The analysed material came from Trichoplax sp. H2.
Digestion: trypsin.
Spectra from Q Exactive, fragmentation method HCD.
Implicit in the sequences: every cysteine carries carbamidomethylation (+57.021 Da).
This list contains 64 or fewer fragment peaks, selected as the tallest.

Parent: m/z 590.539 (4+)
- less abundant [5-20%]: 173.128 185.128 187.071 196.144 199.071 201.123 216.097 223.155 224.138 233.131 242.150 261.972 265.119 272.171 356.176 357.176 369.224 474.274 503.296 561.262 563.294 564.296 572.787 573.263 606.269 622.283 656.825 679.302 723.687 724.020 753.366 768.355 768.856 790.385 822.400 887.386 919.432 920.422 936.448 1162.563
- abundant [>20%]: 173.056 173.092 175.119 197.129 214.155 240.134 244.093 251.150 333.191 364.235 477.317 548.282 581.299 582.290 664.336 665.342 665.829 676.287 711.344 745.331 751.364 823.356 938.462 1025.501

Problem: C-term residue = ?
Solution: Lysine [K].

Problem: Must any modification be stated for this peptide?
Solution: No, nothing to report.

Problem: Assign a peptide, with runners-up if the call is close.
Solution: TAEKEGELGNPAHSGGIYGSAWK
Confidence: almost certain, 99%

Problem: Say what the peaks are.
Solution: 173.092 = b2; 216.097 = GSA internal; 333.191 = y2; 356.176 = y6++; 357.176 = GELG internal; 548.282 = y5; 656.825 = y13-H2O++; 665.829 = y13++; 711.344 = y6; 745.331 = b7; 751.364 = y15++; 753.366 = y22+++; 768.355 = b16++; 768.856 = b16++ isotope; 1025.501 = y10; 1162.563 = y11